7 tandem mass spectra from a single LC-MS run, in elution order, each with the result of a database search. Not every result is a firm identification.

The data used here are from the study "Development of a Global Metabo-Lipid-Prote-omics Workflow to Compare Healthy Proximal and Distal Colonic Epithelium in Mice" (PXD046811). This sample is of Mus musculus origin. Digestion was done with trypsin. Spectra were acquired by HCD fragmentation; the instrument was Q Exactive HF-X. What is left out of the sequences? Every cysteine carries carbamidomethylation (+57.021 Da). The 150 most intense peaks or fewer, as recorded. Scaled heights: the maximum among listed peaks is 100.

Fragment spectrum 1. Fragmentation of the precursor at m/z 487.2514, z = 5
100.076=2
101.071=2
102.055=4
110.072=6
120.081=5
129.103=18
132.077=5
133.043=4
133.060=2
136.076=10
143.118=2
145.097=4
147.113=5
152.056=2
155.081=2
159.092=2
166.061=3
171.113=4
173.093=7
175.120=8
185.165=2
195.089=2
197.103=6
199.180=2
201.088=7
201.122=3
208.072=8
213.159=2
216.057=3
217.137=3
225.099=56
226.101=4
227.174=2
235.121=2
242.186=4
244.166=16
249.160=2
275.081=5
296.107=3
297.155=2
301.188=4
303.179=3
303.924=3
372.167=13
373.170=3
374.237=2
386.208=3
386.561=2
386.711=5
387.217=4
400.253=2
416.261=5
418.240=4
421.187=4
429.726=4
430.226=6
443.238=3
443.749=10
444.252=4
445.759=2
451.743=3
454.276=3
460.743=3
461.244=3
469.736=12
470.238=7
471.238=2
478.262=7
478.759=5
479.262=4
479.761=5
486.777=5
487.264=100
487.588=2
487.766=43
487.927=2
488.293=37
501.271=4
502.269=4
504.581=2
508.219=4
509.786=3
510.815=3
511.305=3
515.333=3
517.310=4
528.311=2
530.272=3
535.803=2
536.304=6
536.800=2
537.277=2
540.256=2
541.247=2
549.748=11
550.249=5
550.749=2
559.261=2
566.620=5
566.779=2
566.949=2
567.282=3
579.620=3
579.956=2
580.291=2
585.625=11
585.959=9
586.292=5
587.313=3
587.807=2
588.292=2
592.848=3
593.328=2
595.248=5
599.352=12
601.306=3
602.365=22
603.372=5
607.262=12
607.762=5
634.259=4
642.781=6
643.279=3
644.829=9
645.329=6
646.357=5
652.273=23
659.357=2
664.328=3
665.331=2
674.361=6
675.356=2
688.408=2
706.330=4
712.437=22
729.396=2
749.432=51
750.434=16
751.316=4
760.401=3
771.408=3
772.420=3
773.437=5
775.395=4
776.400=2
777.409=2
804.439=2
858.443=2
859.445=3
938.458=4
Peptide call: unknown

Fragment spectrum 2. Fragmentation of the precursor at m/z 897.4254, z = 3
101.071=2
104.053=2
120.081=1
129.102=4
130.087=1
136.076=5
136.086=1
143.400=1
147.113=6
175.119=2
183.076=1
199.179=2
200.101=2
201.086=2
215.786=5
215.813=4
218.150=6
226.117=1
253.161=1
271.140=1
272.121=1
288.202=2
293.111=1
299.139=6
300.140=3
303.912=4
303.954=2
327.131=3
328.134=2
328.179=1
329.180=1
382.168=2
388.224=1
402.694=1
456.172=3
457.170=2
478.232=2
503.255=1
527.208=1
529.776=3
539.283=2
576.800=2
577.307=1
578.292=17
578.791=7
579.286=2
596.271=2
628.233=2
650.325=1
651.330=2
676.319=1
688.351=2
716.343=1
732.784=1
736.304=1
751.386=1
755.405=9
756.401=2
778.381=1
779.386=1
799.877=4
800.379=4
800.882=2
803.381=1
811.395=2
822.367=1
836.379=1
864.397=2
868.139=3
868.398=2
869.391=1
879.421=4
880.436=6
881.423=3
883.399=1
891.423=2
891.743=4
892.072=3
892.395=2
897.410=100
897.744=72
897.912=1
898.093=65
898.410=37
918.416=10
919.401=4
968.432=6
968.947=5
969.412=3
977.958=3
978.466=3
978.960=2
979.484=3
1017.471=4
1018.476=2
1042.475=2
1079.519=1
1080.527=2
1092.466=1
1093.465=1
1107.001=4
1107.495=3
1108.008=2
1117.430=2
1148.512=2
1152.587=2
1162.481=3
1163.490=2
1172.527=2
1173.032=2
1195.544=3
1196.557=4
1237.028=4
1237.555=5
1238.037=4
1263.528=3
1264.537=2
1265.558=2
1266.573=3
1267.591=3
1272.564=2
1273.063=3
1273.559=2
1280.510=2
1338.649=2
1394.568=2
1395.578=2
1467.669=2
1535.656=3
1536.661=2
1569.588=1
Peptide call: LRQLEDERN(deam)SLQDQLDEEMEAK [strong, 85%]; else other [very weak, 15%]
Interpreted peaks:
m/z 101.071: Q immonium
m/z 104.053: M immonium
m/z 129.102: y(1)-18
m/z 130.087: y(1)-17
m/z 147.113: y(1)
m/z 218.150: y(2)
m/z 253.161: b(2)-17
m/z 329.180: y(3)-18
m/z 478.232: y(4)
m/z 578.292: b(9)^2
m/z 578.791: b(9)^2 M+1
m/z 736.304: y(6)
m/z 755.405: b(6)
m/z 799.877: b(13)^2
m/z 800.379: b(13)^2 M+1
m/z 800.882: b(13)^2 M+2
m/z 891.423: prec-18^3
m/z 891.743: prec-17^3
m/z 892.072: prec-17^3 M+1
m/z 968.432: y(16)^2
m/z 968.947: b(16)-18^2
m/z 977.958: b(16)^2
m/z 978.466: b(16)^2 M+1
m/z 978.960: b(16)^2 M+2
m/z 1042.475: b(17)^2
m/z 1092.466: y(9)
m/z 1093.465: y(9) M+1
m/z 1107.001: b(18)^2
m/z 1107.495: b(18)^2 M+1
m/z 1172.527: b(19)^2
m/z 1173.032: b(19)^2 M+1
m/z 1272.564: b(21)^2
m/z 1273.063: b(21)^2 M+1
m/z 1273.559: b(21)^2 M+2
m/z 1338.649: b(11)-17
m/z 1535.656: y(13)
m/z 1536.661: y(13) M+1

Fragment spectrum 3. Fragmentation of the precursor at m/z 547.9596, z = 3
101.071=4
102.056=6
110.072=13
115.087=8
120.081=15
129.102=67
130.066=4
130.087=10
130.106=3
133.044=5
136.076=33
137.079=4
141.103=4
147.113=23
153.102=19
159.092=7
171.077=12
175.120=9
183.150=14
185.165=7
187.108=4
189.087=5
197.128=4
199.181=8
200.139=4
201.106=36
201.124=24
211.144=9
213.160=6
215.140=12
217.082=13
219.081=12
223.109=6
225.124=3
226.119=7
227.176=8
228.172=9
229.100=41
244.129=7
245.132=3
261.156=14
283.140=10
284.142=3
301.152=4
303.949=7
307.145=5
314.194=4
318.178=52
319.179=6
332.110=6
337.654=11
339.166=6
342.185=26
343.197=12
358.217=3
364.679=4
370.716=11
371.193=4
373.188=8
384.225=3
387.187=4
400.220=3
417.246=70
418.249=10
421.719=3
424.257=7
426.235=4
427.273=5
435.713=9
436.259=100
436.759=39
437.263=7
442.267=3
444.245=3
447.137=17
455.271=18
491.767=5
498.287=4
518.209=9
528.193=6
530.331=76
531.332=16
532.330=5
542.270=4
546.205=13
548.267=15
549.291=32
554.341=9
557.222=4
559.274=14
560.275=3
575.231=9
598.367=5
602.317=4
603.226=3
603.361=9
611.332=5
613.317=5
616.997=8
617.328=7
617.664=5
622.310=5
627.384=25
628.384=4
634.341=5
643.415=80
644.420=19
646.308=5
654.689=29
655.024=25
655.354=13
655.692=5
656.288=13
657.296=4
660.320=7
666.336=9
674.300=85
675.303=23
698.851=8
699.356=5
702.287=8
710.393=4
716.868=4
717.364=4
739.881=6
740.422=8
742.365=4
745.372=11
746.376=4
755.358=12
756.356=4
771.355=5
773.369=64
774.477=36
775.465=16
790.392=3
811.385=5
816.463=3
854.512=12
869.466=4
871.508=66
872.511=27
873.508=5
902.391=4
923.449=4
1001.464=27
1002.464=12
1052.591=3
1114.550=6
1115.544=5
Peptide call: not identified

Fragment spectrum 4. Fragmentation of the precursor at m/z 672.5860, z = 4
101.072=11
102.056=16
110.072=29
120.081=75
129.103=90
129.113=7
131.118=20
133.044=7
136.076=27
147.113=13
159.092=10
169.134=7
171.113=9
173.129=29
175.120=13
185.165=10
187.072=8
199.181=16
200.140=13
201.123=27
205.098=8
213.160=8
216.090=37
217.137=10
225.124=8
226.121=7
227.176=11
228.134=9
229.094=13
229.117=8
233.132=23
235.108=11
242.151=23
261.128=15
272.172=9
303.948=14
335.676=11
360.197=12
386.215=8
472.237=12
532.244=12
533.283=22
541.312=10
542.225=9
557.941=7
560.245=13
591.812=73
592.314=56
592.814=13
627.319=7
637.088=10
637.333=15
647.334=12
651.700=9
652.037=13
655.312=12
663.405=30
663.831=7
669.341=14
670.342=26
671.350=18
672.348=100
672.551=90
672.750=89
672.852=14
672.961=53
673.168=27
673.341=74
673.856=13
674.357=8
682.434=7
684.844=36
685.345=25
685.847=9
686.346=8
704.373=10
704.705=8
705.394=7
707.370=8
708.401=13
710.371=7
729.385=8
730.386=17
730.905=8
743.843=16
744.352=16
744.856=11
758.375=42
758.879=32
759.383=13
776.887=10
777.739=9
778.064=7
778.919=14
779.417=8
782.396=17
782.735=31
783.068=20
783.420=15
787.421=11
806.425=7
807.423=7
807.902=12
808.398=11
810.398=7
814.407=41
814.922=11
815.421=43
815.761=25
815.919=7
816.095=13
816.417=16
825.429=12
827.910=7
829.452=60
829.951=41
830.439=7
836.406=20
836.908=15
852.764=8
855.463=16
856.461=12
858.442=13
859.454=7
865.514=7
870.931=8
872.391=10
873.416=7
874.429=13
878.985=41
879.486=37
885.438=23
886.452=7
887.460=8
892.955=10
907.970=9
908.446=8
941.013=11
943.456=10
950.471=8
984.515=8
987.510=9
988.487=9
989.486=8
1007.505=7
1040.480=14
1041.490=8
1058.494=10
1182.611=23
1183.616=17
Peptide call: GGNLYHTEVSLFGEPTEFEYLRK picked at isotope +1 [very strong, 99%]
Interpreted peaks:
m/z 102.056: E immonium
m/z 110.072: H immonium
m/z 120.081: F immonium
m/z 129.103: y(1)-18
m/z 129.113: R immonium
m/z 136.076: Y immonium
m/z 147.113: y(1)
m/z 200.140: y(3)-17^2
m/z 229.094: b(3)
m/z 591.812: y(9)^2
m/z 592.314: y(9)^2 M+1
m/z 592.814: y(9)^2 M+2
m/z 647.334: y(10)-18^2
m/z 684.844: y(11)^2
m/z 685.345: y(11)^2 M+1
m/z 685.847: y(11)^2 M+2
m/z 686.346: y(11)^2 M+3
m/z 708.401: y(5)
m/z 743.843: b(14)-18^2
m/z 744.352: b(14)-17^2
m/z 744.856: b(14)-17^2 M+1
m/z 758.375: y(12)^2
m/z 758.879: y(12)^2 M+1
m/z 759.383: y(12)^2 M+2
m/z 782.396: y(19)^3
m/z 782.735: y(19)^3 M+1
m/z 783.068: y(19)^3 M+2
m/z 814.922: y(13)^2
m/z 815.421: y(13)^2 M+1
m/z 815.919: y(13)^2 M+2
m/z 855.463: y(6)
m/z 856.461: y(6) M+1
m/z 858.442: y(14)^2
m/z 872.391: b(8)
m/z 907.970: y(15)^2
m/z 984.515: y(7)
m/z 1040.480: b(10)-18
m/z 1041.490: b(10)-18 M+1
m/z 1058.494: b(10)
m/z 1182.611: y(9)
m/z 1183.616: y(9) M+1

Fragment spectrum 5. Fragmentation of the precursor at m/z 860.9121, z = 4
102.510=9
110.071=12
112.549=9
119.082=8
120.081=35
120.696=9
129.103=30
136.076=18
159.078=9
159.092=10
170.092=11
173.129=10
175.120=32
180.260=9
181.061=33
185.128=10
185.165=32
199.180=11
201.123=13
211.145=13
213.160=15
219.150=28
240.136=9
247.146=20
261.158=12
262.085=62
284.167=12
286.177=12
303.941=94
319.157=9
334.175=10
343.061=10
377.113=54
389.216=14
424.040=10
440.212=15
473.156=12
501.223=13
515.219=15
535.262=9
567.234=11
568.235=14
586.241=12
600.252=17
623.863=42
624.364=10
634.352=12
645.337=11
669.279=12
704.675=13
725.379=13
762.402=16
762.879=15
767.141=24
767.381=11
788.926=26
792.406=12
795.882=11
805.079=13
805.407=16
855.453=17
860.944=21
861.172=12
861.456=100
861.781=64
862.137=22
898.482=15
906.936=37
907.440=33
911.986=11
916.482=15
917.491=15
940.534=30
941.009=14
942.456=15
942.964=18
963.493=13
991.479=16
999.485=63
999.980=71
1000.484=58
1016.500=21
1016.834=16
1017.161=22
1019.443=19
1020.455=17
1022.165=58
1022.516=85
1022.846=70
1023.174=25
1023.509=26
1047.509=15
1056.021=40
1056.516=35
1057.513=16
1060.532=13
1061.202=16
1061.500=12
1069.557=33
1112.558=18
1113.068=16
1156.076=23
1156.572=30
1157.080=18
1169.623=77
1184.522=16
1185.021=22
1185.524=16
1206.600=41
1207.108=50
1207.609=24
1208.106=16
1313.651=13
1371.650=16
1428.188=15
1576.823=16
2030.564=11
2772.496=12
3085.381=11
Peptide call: NM(ox)DPLNDNVTSLLNASSDKFVADLW(diox)KDVDR [very weak, 35%]; else other [moderate, 65%]
Interpreted peaks:
m/z 120.081: F immonium
m/z 159.092: W immonium
m/z 175.120: y(1)
m/z 262.085: b(2)
m/z 377.113: b(3)
m/z 389.216: y(3)
m/z 440.212: internal DPLN
m/z 762.402: y(12)^2
m/z 906.936: y(15)^2
m/z 907.440: y(15)^2 M+1
m/z 942.456: y(16)^2
m/z 942.964: y(16)^2 M+1
m/z 963.493: y(7)
m/z 999.485: y(17)^2
m/z 999.980: y(17)^2 M+1
m/z 1000.484: y(17)^2 M+2
m/z 1022.165: y(27)^3
m/z 1047.509: y(18)-17^2
m/z 1056.021: y(18)^2
m/z 1056.516: y(18)^2 M+1
m/z 1060.532: y(28)^3
m/z 1061.500: y(8)-17
m/z 1112.558: y(19)^2
m/z 1113.068: y(19)^2 M+1
m/z 1156.076: y(20)^2
m/z 1156.572: y(20)^2 M+1
m/z 1157.080: y(20)^2 M+2
m/z 1206.600: y(21)^2
m/z 1207.108: y(21)^2 M+1
m/z 1207.609: y(21)^2 M+2
m/z 1208.106: y(21)^2 M+3

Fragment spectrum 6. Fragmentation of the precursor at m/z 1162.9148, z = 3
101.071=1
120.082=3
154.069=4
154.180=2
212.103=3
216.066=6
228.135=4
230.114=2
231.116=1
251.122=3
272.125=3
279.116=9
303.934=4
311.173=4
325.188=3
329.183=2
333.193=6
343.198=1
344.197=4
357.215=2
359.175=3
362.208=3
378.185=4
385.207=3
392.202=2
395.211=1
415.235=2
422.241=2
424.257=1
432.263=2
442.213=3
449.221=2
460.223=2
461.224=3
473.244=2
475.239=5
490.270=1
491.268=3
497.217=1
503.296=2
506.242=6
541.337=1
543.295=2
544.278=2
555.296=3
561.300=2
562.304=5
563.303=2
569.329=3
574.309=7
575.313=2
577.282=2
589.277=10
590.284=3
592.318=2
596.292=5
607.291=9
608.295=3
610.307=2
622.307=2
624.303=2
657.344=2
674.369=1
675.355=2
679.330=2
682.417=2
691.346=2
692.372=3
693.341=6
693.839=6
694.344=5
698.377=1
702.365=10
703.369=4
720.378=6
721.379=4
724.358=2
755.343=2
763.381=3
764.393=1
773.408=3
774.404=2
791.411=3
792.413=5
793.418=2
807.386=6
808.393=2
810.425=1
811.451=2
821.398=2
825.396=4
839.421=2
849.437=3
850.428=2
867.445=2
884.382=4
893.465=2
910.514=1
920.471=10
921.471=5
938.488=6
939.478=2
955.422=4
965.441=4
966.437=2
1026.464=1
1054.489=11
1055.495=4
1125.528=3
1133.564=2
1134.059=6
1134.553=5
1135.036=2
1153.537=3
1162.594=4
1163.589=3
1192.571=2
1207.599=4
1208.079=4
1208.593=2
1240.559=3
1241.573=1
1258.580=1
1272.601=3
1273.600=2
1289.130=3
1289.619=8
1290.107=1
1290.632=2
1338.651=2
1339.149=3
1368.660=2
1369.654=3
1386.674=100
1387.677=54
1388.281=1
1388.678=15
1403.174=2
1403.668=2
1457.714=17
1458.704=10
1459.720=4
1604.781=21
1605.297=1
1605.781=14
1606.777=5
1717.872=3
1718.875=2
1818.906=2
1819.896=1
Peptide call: DVGILALEVYFPAQYVDQTDLEKFNN(deam)VEAGK [very weak, 15%]; else DVGILALEVYFPAQYVDQTDLEKFN(deam)NVEAGK [very weak, 10%]; else other [moderate, 75%]
Interpreted peaks, taking the likeliest candidate:
m/z 101.071: Q immonium
m/z 120.082: F immonium
m/z 272.125: b(3)
m/z 357.215: a(4)
m/z 385.207: b(4)
m/z 541.337: a(6)
m/z 569.329: b(6)
m/z 682.417: b(7)
m/z 724.358: y(13)-18^2
m/z 811.451: b(8)
m/z 910.514: b(9)
m/z 1125.528: y(20)-17^2
m/z 1134.059: y(20)^2
m/z 1134.553: y(20)^2 M+1
m/z 1207.599: y(21)^2
m/z 1289.130: y(22)^2
m/z 1338.651: y(23)^2
m/z 1339.149: y(23)^2 M+1
m/z 1403.174: y(24)^2
m/z 1403.668: y(24)^2 M+1

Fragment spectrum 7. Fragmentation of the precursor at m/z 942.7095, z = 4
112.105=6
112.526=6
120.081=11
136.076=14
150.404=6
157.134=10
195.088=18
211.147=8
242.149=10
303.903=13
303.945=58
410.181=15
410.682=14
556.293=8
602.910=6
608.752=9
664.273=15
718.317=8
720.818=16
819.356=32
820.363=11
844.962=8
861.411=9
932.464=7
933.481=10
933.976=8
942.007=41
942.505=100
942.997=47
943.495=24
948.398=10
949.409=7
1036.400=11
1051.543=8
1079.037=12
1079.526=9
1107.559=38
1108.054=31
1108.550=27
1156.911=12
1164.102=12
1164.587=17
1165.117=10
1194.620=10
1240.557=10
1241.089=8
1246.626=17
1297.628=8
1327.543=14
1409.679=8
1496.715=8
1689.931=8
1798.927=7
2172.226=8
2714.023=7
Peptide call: DECSFHIFYQLLGGAGEQLKADLLLEPCSHYR picked at isotope +1 [strong, 90%]
Interpreted peaks:
m/z 120.081: F immonium
m/z 136.076: Y immonium
m/z 410.181: y(6)^2
m/z 410.682: y(6)^2 M+1
m/z 664.273: b(10)^2
m/z 720.818: b(11)^2
m/z 819.356: y(6)
m/z 820.363: y(6) M+1
m/z 948.398: y(7)
m/z 949.409: y(7) M+1
m/z 1036.400: b(8)
m/z 1079.037: y(19)^2
m/z 1107.559: y(20)^2
m/z 1108.054: y(20)^2 M+1
m/z 1108.550: y(20)^2 M+2
m/z 1164.102: y(21)^2
m/z 1240.557: b(22)^2
m/z 1327.543: b(10)